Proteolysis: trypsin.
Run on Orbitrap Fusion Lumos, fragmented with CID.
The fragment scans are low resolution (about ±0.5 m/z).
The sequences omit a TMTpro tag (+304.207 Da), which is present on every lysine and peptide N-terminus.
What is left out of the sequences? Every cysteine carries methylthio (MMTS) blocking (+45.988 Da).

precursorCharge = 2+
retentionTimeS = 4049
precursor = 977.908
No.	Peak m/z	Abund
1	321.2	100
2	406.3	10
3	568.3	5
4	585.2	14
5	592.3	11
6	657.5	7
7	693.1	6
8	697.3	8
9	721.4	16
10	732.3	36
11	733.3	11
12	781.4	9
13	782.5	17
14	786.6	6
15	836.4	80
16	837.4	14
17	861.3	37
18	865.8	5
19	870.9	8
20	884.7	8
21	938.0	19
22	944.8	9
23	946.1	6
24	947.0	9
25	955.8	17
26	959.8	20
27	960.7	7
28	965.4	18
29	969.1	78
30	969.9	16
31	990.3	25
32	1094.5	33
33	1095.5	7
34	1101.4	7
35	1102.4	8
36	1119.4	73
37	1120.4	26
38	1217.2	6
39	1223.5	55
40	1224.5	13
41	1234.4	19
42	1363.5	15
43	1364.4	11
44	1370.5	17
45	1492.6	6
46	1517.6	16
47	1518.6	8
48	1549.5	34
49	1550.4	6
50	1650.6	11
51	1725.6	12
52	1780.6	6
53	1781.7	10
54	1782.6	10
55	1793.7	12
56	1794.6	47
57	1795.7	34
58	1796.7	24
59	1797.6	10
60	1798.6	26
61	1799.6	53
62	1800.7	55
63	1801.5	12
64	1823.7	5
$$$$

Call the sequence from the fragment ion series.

The precursor is at m/z 977.908, its charge is 2+, and its neutral mass is 1953.801 Da.

Series: y; read from: C-terminus; start: water plus a proton (19.018):
y? 585.2: +566.2 = a gap, left open
y? 732.3: +147.1 = F
y? 861.3: +129.0 = E
y? 990.3: +129.0 = E
y? 1119.4: +129.1 = E
y? 1234.4: +115.0 = D
y? 1363.5: +129.1 = E
y? 1492.6: +129.1 = E
y? 1549.5: +56.9 = G
Mass difference, last y ion to MH+: 405.3 = T with the terminal +304.21

The b series is read from the N-terminus and starts from a proton (1.007):
b1 406.3: +405.3 = T with the terminal +304.21
b? 592.3: +186.0 = perhaps W, or A + D, or E + G, or S + V (order unknown)
b? 721.4: +129.1 = E
b? 836.4: +115.0 = D
b? 965.4: +129.0 = E
b? 1094.5: +129.1 = E
b? 1223.5: +129.0 = E
b? 1370.5: +147.0 = F
b? 1517.6: +147.1 = F
b? 1780.6: +263.0 = perhaps C(+45.99) + N (order unknown)
MH+ minus water minus the last b ion: 156.2 = R

So far the sequence reads TGEEDEEEFF<263.0>R, with masses in place of the unread parts.

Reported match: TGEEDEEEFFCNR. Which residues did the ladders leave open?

The gap of 263.0 is C[Methylthio]N, calculated 263.040.
Whole peptide: calculated 1953.805 Da, measured 1953.801.

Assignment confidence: firm
Peak labels: 585.2 (y4) | 732.3 (y5) | 861.3 (y6) | 990.3 (y7) | 1119.4 (y8) | 1234.4 (y9) | 1363.5 (y10) | 1492.6 (y11) | 1549.5 (y12) | 406.3 (b1) | 592.3 (b3) | 721.4 (b4) | 836.4 (b5) | 965.4 (b6) | 1094.5 (b7) | 1223.5 (b8) | 1370.5 (b9) | 1517.6 (b10) | 1780.6 (b12) | 568.3 (y4-NH3) | 1101.4 (y8-H2O) | 1102.4 (y8-NH3) | 969.1 (p-H2O^2) | 733.3 (y5 M+1) | 837.4 (b5 M+1) | 1095.5 (b7 M+1) | 1120.4 (y8 M+1) | 1224.5 (b8 M+1) | 1364.4 (y10 M+1) | 1518.6 (b10 M+1) | 1550.4 (y12 M+1)